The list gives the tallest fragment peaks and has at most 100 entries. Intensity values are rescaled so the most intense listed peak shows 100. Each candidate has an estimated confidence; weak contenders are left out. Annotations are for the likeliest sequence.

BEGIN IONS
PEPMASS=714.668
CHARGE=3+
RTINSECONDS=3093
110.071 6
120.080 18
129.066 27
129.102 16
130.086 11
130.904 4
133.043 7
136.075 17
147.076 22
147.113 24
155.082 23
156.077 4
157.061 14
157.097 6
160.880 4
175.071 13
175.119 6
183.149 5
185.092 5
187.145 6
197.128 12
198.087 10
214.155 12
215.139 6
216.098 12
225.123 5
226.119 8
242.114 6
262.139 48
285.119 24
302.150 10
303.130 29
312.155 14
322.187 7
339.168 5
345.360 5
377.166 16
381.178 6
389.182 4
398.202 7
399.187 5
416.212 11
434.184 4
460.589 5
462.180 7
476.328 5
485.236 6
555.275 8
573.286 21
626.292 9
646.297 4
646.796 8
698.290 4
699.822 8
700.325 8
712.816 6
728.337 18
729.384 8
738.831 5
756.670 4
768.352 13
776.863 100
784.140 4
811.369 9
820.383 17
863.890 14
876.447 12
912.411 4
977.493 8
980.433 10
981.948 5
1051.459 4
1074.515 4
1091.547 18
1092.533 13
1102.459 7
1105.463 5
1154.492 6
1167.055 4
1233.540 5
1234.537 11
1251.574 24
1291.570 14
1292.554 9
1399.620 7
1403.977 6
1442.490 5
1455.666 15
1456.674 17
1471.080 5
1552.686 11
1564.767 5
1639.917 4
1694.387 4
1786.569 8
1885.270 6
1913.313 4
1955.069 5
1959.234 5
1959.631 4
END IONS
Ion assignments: 120.080: imm F, 129.102: y1-H2O, 130.086: y1-NH3, 133.043: imm C(cam), 147.076: a2, 147.113: y1, 155.082: internal PG, 157.061: b2-H2O, 157.097: internal SP-CO, 175.071: b2, 185.092: internal SP, 197.128: internal PV, 198.087: internal SQ-H2O, 216.098: internal SQ, 242.114: internal SPG, 262.139: y2, 285.119: b3-H2O, 302.150: internal PGF, 303.130: b3, 312.155: internal PVD, 377.166: y3, 389.182: internal SPGF, 398.202: b4-H2O, 399.187: b4-NH3, 416.212: b4, 462.180: internal PGFC(+57.02), 485.236: b5-H2O, 555.275: y5-H2O, 573.286: y5, 626.292: y10^2, 699.822: y11^2, 700.325: y11^2+i, 728.337: y12^2, 729.384: y6, 768.352: y13-NH3^2, 776.863: y13^2, 811.369: y14-H2O^2, 820.383: y14^2, 863.890: y15^2, 876.447: y7, 977.493: y8, 1051.459: b10, 1074.515: y9-NH3, 1091.547: y9, 1234.537: y10-NH3, 1251.574: y10, 1455.666: y12, 1456.674: y12+i, 1552.686: b14-NH3
Candidates:
* SSQLSSPGFC(+57.02)NTFRPVDDK: 0.99
Mods: carbamidomethylation on C10; Chemical formula: C91H140N26O32S; Bonds covered: 16 of 18; From protein: PHD and RING finger domain-containing protein 1 (PHRF1, Q9P1Y6); Position in protein: 788-806; Taxon: Homo sapiens; Stretches of unproven order: P15-V16

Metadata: The sample was sourced from Homo sapiens. The sample: clinical group: histologically normal; time: adult; material: B cells; extract: basic reversed-phase peptide fractionation; method: basic reversed-phase fractionation, LTQ Orbitrap Elite; fraction: 11. Tandem mass spectra were obtained by HCD.